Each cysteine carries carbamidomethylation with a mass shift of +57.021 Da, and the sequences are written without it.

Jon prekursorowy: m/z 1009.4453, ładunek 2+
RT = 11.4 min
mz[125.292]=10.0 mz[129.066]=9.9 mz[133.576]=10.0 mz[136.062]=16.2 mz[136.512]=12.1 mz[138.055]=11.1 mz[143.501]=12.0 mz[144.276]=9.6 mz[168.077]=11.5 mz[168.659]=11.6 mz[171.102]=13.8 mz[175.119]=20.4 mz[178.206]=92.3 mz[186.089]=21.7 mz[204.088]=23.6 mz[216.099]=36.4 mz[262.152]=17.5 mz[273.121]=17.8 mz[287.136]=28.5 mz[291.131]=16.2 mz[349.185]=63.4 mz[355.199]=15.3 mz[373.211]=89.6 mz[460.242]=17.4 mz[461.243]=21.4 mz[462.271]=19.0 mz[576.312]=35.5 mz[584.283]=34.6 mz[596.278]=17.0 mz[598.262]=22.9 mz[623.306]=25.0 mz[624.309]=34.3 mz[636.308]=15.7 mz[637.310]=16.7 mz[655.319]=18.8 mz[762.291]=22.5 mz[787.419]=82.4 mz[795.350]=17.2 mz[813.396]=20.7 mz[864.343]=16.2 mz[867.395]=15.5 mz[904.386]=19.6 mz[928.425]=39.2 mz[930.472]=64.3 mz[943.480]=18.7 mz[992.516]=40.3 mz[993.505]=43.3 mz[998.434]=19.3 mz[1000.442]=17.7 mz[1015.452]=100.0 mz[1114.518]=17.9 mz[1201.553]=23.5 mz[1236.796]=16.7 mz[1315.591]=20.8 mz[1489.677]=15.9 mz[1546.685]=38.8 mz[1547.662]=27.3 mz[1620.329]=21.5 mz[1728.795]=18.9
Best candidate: SAGAGQGSSNSVSDTGAHGVQGS [99%]
PTMs: none
Theoretical neutral mass: 2016.8733 Da
Precursor mass error: +1.4 ppm
Cleavages seen: 13 of 22
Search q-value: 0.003
From protein: Histone-lysine N-methyltransferase SETD5 (SETD5, Q9C0A6)
Termini: one end was not made by the enzyme
Peak assignments: 291.131 = y3 | 584.283 = y6 | 655.319 = y7 | 813.396 = y9 | 928.425 = y10 | 1015.452 = y11 | 1114.518 = y12 | 1201.553 = y13 | 1315.591 = y14 | 1489.677 = y16 | 1546.685 = y17 | 216.099 = b3 | 287.136 = b4 | 904.386 = b11 | 273.121 = y3-H2O | 637.310 = y7-H2O | 998.434 = y11-NH3 | 598.262 = b8-H2O | 1000.442 = prec-H2O^2 | 186.089 = internal GAG

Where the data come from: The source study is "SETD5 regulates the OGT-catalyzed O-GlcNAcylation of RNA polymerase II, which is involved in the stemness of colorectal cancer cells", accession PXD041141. The specimen is from Homo sapiens. Experimental condition: material: cells; genotype: overexpression of Flag-tagged SETD5 and OGT; treatment: Thiamet-G (OGA inhibitor); extract: anti-FLAG immunoprecipitation, SETD5 gel band in-gel tryptic digest. Enzyme used for proteolysis: trypsin. Setup: Orbitrap Fusion Lumos, HCD.